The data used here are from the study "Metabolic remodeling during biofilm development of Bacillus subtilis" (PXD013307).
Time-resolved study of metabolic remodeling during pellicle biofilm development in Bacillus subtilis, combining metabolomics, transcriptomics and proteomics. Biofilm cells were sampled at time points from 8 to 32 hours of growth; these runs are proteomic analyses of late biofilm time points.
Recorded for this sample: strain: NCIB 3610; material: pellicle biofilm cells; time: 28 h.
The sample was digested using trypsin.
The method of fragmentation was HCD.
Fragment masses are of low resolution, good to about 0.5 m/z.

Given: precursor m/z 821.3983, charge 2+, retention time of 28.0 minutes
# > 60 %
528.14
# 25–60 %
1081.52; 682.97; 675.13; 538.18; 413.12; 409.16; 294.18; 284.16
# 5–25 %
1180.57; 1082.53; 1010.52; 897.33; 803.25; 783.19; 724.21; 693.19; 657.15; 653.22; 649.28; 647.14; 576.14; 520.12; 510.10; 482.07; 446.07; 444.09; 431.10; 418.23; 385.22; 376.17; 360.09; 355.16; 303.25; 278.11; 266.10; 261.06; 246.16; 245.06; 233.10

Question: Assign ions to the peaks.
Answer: 682.97 y12^2; 1081.52 y9; 278.11 b2; 897.33 y7; 1010.52 y8; 418.23 y3; 303.25 y2; 1082.53 y9 isotope; 1180.57 y10; 261.06 b2-NH3; 444.09 b4-H2O

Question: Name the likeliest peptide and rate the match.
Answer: YNPSVAINSYDDRK 99%

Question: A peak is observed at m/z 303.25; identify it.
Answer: mz=303.25; ion=y2; description=the last 2 residues (RK), charge 1+